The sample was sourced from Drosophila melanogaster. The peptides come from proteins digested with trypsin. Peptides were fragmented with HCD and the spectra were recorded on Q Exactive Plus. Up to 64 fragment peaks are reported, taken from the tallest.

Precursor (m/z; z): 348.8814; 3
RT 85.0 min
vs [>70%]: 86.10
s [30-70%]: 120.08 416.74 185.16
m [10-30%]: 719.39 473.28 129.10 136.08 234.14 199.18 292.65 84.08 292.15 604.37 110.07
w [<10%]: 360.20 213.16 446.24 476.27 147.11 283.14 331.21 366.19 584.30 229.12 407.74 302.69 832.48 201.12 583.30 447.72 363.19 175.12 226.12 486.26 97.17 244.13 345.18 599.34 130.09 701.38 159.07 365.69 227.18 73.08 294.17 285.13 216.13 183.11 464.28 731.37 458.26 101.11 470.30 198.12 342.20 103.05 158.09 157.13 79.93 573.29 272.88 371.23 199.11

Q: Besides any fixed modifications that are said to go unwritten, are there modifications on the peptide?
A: No, there is none to report.

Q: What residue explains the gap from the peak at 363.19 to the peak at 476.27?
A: A residue mass of 113.08, that of leucine or isoleucine (L/I), matches the observed gap of 113.08.

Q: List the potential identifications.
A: VLLDKLESK, 0.99

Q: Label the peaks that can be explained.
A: 147.11 -> y1 | 234.14 -> y2 | 363.19 -> y3 | 476.27 -> y4 | 604.37 -> y5 | 302.69 -> y5(2+) | 719.39 -> y6 | 360.20 -> y6(2+) | 832.48 -> y7 | 416.74 -> y7(2+) | 473.28 -> y8(2+) | 213.16 -> b2 | 129.10 -> y1-H2O | 130.09 -> y1-NH3 | 216.13 -> y2-H2O | 345.18 -> y3-H2O | 458.26 -> y4-H2O | 294.17 -> y5-NH3(2+) | 701.38 -> y6-H2O | 407.74 -> y7-H2O(2+) | 464.28 -> y8-H2O(2+) | 185.16 -> a2 | 199.18 -> internal-LL-CO | 201.12 -> internal-LD-CO | 227.18 -> internal-LL | 229.12 -> internal-LD | 244.13 -> internal-DK | 342.20 -> internal-LLD | 371.23 -> internal-KLE | 470.30 -> internal-LLDK | 486.26 -> internal-DKLE | 84.08 -> imm K-NH3 | 86.10 -> imm L/I | 101.11 -> imm K

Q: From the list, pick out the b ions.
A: b2.

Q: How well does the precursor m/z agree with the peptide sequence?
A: Theoretical m/z 348.8815; mass error -0.3 ppm.

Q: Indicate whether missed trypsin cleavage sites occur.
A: Cleavage was missed after K5, for a total of 1.

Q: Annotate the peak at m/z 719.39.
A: The peak at m/z 719.39 is the ion y6, which here means the last 6 residues (DKLESK), charge 1+.